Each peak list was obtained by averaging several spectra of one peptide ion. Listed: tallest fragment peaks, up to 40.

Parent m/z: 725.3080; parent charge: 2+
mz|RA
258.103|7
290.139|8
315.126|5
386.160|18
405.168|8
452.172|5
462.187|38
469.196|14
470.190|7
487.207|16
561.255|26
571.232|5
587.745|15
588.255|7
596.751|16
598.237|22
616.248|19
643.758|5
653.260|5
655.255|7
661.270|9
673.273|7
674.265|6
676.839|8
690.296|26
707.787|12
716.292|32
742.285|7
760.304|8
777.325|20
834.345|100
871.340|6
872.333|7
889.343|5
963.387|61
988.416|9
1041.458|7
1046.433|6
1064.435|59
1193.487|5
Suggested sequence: AGEQTEGSEVGDDR (99%)
Matched intensity: 91%
Bonds covered: 11 of 13
Residues the ladder does not order: A1-G2, D13-R14
Peaks accounted for: {"y2": 290.139, "y3": 405.168, "y4": 462.187, "y5": 561.255, "y6": 690.296, "y7": 777.325, "y8": 834.345, "y9": 963.387, "y10": 1064.435, "y11++": 596.751, "y12++": 661.270, "b3": 258.103, "b4": 386.160, "b5": 487.207, "b6": 616.248, "b7": 673.273, "b8": 760.304, "b9": 889.343, "b10": 988.416, "y10-H2O": 1046.433, "y11-H2O++": 587.745, "b5-H2O": 469.196, "b6-H2O": 598.237, "b7-H2O": 655.255, "b8-H2O": 742.285, "b9-H2O": 871.340, "a6": 588.255, "p-H2O++": 716.292, "int(GEQ)": 315.126, "b7 iso1": 674.265, "b9-H2O iso1": 872.333}

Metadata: Organism of origin: Zea mays. Acquired with CID fragmentation.